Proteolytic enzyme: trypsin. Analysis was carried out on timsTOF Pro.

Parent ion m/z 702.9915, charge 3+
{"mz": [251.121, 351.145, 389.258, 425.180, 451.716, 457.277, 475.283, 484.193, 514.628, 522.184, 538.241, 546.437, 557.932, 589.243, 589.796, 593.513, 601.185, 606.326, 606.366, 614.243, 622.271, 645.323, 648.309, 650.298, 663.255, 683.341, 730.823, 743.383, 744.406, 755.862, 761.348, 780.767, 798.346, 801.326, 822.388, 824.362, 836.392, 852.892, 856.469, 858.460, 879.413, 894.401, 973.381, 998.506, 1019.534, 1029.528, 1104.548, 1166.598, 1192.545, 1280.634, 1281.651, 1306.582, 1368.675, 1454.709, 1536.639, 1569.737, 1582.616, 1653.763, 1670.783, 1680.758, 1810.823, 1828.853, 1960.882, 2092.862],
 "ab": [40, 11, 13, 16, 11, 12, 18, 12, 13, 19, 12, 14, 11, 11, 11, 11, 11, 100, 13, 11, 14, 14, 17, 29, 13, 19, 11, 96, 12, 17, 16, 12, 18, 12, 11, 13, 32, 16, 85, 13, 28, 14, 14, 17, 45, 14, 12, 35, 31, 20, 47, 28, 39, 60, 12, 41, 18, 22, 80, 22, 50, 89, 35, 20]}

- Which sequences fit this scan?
  FMASTDSSNFYLHMSQLK
Chance of being right: 99%

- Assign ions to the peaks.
  y5+ = 606.326; y6+ = 743.383; y16+ = 1828.853; y7+ = 856.469; y14+ = 1670.783; y12+ = 1454.709; y16-H2O+ = 1810.823; y8+ = 1019.534; y13+ = 1569.737; a2+ = 251.121; b17+ = 1960.882; y9+ = 1166.598; y15++ = 879.413; y14-NH3+ = 1653.763; y10+ = 1280.634; y4+ = 475.283; int NFY = 425.180; y4-H2O+ = 457.277; b5+ = 538.241